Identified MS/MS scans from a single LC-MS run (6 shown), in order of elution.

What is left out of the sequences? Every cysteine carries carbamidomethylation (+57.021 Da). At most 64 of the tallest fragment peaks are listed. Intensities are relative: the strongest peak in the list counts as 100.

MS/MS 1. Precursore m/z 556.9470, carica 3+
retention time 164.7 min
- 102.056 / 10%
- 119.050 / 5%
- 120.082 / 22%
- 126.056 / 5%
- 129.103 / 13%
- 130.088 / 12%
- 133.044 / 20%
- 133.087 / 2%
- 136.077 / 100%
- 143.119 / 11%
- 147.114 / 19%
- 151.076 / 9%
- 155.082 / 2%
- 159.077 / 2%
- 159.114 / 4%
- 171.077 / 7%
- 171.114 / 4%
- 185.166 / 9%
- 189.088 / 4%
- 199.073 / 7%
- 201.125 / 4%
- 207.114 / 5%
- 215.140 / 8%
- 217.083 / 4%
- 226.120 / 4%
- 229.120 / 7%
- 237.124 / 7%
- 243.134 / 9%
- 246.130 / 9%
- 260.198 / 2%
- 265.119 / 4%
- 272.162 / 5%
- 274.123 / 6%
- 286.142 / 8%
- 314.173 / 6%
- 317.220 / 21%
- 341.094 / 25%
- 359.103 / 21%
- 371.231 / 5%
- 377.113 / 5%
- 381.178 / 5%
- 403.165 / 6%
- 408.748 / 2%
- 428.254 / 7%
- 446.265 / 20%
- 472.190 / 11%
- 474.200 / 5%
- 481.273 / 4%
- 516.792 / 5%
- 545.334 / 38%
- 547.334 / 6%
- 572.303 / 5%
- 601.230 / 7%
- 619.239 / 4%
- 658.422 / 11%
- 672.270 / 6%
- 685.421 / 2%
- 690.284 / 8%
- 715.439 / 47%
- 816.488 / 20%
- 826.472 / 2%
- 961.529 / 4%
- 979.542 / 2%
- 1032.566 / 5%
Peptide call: ESCLEAYTGIVQ(deam)GLK
Estimated probability: 99%
Share of listed intensity explained: 80%
Protein: Importin subunit beta-1 (KPNB1, Q14974)
Observed mass: 1667.819 Da
What each peak is: y1 +K = 147.114; y2 +L = 260.198; y3 +G = 317.220; y3(2+) = 159.114; y4 +Q(deam) = 446.265; y5 +V = 545.334; y6 +I = 658.422; y7 +G = 715.439; y8 +T = 816.488; y8(2+) = 408.748; y9 +Y = 979.542; b2 +ES = 217.083; b3 +C = 377.113; b5 +LE = 619.239; b6 +A = 690.284; y1-18 = 129.103; y1-17 = 130.088; y4-18 = 428.254; y9-18(2+) = 481.273; y10-18(2+) = 516.792; b2-18 = 199.073; b3-18 = 359.103; b4-18 = 472.190; b5-18 = 601.230; b6-18 = 672.270; a1 = 102.056; a2 = 189.088; internal GI-28 = 143.119; internal TG = 159.077; internal GI = 171.114; internal VQ(deam)-28 = 201.125; internal LE-28 = 215.140; internal VQ(deam) = 229.120; internal YT-28 = 237.124; internal LE = 243.134; internal CL-28 = 246.130; internal YT = 265.119; internal TGI = 272.162; internal CL = 274.123; internal VQ(deam)G = 286.142; internal LEA = 314.173; internal TGIV = 371.231; internal CLE = 403.165; immonium C(cam) = 133.044; immonium Y = 136.077

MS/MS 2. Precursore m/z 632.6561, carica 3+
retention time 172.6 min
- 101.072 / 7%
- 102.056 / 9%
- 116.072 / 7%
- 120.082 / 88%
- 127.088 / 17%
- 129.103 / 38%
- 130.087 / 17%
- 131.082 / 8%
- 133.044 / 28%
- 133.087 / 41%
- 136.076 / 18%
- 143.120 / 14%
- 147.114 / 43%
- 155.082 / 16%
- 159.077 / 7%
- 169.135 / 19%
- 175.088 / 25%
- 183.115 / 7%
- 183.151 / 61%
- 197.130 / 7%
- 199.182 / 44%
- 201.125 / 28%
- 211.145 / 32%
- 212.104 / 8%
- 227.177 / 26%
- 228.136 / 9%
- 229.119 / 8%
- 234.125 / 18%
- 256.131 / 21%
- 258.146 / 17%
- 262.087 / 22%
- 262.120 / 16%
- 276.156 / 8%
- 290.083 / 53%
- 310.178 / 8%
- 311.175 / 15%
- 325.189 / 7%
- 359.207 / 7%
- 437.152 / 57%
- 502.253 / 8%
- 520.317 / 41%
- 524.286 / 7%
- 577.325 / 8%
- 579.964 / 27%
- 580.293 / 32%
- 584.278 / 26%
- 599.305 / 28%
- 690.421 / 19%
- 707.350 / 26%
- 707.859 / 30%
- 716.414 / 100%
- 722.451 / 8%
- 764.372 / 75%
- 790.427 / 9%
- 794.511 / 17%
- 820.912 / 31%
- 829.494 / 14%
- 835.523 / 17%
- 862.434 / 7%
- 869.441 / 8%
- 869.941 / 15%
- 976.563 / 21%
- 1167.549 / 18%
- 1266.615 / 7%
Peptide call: TGPLNFVTCMRETLEK
Estimated probability: 99%
Share of listed intensity explained: 38%
Protein: Ester hydrolase C11orf54 (C11orf54, Q9H0W9)
Observed mass: 1894.946 Da
What each peak is: y1 +K = 147.114; y2 +E = 276.156; y9 = 1167.549; y9(2+) = 584.278; y10 +V = 1266.615; y11(2+) +F = 707.350; y12(2+) +N = 764.372; y13(2+) +L = 820.912; y14(2+) +P = 869.441; y14(3+) = 579.964; b2 +TG = 159.077; b3 +P = 256.131; y1-18 = 129.103; y1-17 = 130.087; y2-18 = 258.146; a2 = 131.082; a3 = 228.136; internal PLN = 325.189; immonium E = 102.056; immonium F = 120.082; immonium C(cam) = 133.044; y14(3+) iso1 = 580.293; y14(2+) iso1 = 869.941

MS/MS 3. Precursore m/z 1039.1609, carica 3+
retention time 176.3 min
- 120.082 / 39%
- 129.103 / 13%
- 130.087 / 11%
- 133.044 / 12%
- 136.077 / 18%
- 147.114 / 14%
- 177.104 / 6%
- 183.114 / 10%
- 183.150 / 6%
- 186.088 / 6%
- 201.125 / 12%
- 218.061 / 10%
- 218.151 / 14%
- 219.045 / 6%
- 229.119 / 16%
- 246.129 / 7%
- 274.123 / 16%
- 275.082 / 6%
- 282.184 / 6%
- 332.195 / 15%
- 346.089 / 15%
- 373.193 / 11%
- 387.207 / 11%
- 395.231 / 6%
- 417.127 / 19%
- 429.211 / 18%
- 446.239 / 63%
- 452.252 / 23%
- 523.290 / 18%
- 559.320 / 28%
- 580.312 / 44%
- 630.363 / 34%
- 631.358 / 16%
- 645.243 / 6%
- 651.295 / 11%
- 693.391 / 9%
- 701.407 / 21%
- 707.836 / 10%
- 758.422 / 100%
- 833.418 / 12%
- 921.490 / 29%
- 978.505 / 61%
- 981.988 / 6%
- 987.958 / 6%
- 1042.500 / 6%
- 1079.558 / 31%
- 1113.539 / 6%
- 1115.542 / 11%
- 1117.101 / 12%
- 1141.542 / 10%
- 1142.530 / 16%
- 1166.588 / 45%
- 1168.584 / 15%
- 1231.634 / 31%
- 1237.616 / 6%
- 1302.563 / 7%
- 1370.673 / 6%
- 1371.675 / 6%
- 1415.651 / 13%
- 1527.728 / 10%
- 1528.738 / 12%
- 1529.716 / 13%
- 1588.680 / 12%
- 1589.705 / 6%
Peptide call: IDDDAN(deam)LERVCLLGCGFSTGYGAAINNAK
Estimated probability: 99%
Share of listed intensity explained: 70%
Protein: All-trans-retinol dehydrogenase [NAD(+)] ADH4 (ADH4, P08319)
Observed mass: 3114.461 Da
What each peak is: y1 +K = 147.114; y2 +A = 218.151; y3 +N = 332.195; y4 +N = 446.239; y5 +I = 559.320; y6 +A = 630.363; y7 +A = 701.407; y8 +G = 758.422; y9 +Y = 921.490; y10 +G = 978.505; y11 +T = 1079.558; y12 +S = 1166.588; y14 +GF = 1370.673; b2 +ID = 229.119; b6 = 645.243; b10 = 1142.530; b11 +C = 1302.563; b12 +L = 1415.651; b13 +L = 1528.738; y1-18 = 129.103; y1-17 = 130.087; y4-17 = 429.211; a2 = 201.125; internal NA = 186.088; internal GC = 218.061; internal CL-28 = 246.129; internal CL = 274.123; internal GCG = 275.082; internal DDD = 346.089; internal VCL = 373.193; internal CLL = 387.207; internal DDDA = 417.127; immonium F = 120.082; immonium C(cam) = 133.044; immonium Y = 136.077; y14 iso1 = 1371.675

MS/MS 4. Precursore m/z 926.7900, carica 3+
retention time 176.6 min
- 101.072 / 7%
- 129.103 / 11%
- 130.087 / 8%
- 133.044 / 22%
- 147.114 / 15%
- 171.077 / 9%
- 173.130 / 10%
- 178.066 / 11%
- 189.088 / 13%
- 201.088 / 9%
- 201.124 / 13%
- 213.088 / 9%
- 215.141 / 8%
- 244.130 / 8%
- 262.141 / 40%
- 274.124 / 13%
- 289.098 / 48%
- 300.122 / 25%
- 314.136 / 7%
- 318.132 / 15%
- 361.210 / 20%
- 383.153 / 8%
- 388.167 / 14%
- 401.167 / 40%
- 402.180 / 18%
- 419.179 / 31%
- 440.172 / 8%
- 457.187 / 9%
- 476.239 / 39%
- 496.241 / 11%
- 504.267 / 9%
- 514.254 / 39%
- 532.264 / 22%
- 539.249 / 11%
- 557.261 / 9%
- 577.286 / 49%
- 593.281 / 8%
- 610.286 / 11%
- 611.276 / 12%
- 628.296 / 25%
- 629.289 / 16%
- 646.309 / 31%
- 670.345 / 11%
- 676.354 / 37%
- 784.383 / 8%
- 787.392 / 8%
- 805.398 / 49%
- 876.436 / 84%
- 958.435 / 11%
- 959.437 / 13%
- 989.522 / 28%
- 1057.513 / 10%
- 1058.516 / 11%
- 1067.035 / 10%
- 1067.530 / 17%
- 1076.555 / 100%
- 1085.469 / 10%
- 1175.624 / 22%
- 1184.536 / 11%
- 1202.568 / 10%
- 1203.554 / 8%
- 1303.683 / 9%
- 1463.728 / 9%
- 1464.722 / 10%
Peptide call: TSETINPTDGSVICQVSLAQ(deam)VTDVDK
Estimated probability: 99%
Share of listed intensity explained: 82%
Protein: Cytosolic 10-formyltetrahydrofolate dehydrogenase (ALDH1L1, O75891)
Observed mass: 2777.348 Da
What each peak is: y1 +K = 147.114; y2 +D = 262.141; y3 +V = 361.210; y4 +D = 476.239; y5 +T = 577.286; y6 +V = 676.354; y7 +Q(deam) = 805.398; y8 +A = 876.436; y9 +L = 989.522; y10 +S = 1076.555; y11 +V = 1175.624; y12 +Q = 1303.683; y20(2+) = 1067.035; b2 +TS = 189.088; b3 +E = 318.132; b4 +T = 419.179; b5 +I = 532.264; b6 +N = 646.309; b9 +PTD = 959.437; b12 +GSV = 1202.568; y1-18 = 129.103; y1-17 = 130.087; y2-18 = 244.130; y7-18 = 787.392; y20-17(2+) = 1058.516; b2-18 = 171.077; b3-18 = 300.122; b4-18 = 401.167; b5-18 = 514.254; b6-18 = 628.296; a5 = 504.267; internal SL-28 = 173.130; internal AQ(deam) = 201.088; internal SL = 201.124; internal TI = 215.141; internal IC = 274.124; internal CQ = 289.098; internal PTD = 314.136; internal CQV = 388.167; internal PTDGSV = 557.261; immonium Q = 101.072; immonium C(cam) = 133.044; y20(2+) iso1 = 1067.530

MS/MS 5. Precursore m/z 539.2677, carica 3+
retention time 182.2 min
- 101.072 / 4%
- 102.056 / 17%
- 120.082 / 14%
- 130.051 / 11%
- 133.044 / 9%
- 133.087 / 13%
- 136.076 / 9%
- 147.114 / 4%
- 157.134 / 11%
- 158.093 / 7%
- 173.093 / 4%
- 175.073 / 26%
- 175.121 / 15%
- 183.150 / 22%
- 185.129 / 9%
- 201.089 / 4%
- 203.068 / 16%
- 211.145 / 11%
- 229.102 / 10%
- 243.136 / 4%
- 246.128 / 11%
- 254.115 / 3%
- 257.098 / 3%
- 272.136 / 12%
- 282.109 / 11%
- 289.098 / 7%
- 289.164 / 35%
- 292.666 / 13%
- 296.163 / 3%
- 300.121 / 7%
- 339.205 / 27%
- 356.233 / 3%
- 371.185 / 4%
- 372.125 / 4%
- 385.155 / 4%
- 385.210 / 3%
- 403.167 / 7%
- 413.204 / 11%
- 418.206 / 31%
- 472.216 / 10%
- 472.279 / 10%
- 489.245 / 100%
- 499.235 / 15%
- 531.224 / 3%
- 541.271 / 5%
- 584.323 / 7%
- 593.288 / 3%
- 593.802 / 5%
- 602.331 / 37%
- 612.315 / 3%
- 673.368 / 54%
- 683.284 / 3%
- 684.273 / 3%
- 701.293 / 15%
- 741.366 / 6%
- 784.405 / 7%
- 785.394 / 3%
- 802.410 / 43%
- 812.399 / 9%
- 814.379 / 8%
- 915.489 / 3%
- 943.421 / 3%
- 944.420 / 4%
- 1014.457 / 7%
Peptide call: DSPIQCIQ(deam)AIAENR
Estimated probability: 99%
Share of listed intensity explained: 83%
Protein: Lactotransferrin (LTF, P02788)
Observed mass: 1614.781 Da
What each peak is: y1 +R = 175.121; y2 +N = 289.164; y3 +E = 418.206; y4 +A = 489.245; y5 +I = 602.331; y6 +A = 673.368; y7 +Q(deam) = 802.410; y8 +I = 915.489; b2 +DS = 203.068; b3 +P = 300.121; b4 +I = 413.204; b5 +Q = 541.271; b6 +C = 701.293; b7 +I = 814.379; b8 +Q(deam) = 943.421; b9 +A = 1014.457; y1-17 = 158.093; y2-17 = 272.136; y3-17(2+) = 201.089; y4-17 = 472.216; y5-18 = 584.323; y5-18(2+) = 292.666; y7-18 = 784.405; y7-17 = 785.394; y10-18(2+) = 593.288; b3-18 = 282.109; b6-18 = 683.284; b6-17 = 684.273; a2 = 175.073; a4 = 385.210; internal AI-28 = 157.134; internal PI-28 = 183.150; internal AI = 185.129; internal PI = 211.145; internal IQ(deam) = 243.136; internal QC = 289.098; internal PIQ = 339.205; internal CIQ(deam) = 403.167; internal PIQC = 499.235; internal QCIQ(deam) = 531.224; internal PIQCIQ(deam) = 741.366; immonium Q = 101.072; immonium E = 102.056; immonium C(cam) = 133.044

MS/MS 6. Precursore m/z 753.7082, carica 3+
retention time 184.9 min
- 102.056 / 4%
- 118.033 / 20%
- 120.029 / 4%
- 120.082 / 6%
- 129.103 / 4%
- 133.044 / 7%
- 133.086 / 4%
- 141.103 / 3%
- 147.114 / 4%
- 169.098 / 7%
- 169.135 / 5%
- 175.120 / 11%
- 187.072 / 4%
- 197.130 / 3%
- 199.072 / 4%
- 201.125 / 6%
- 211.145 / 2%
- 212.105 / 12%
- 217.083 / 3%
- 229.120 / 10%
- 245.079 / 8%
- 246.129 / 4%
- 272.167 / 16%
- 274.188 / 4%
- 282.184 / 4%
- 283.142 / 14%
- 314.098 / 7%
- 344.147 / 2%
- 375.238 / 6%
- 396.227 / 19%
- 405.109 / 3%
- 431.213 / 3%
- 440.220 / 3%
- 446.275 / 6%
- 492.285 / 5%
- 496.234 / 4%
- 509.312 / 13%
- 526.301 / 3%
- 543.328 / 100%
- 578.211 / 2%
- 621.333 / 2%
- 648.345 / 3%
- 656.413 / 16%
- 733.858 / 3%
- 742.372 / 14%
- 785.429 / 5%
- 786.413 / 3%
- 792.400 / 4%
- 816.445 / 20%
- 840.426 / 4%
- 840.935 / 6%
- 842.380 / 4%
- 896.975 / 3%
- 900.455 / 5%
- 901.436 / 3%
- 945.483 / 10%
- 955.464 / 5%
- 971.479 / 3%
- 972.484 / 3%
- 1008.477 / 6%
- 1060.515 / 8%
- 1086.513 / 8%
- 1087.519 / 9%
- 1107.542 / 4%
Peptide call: NPAIIFEDAN(deam)LDECIPATVR
Estimated probability: 99%
Share of listed intensity explained: 72%
Protein: 2-aminomuconic semialdehyde dehydrogenase (ALDH8A1, Q9H2A2)
Observed mass: 2258.103 Da
What each peak is: y1 +R = 175.120; y2 +V = 274.188; y3 +T = 375.238; y4 +A = 446.275; y5 +P = 543.328; y5(2+) = 272.167; y6 +I = 656.413; y7 +C = 816.445; y8 +E = 945.483; y9 +D = 1060.515; b2 +NP = 212.105; b3 +A = 283.142; b4 +I = 396.227; b5 +I = 509.312; b7 +FE = 785.429; b8 +D = 900.455; b10 +AN(deam) = 1086.513; y5-17 = 526.301; b5-17 = 492.285; internal PA-28 = 141.103; internal PA = 169.098; internal DA = 187.072; internal TV = 201.125; internal IP = 211.145; internal ED-28 = 217.083; internal N(deam)L = 229.120; internal ED = 245.079; internal PAI = 282.184; internal N(deam)LD = 344.147; internal DEC = 405.109; immonium E = 102.056; immonium F = 120.082; immonium C(cam) = 133.044; b10 iso1 = 1087.519

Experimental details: Source species: Homo sapiens. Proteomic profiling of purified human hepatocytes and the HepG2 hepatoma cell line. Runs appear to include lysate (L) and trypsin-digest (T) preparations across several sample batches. Digestion was done with trypsin. MS/MS fragmentation: HCD.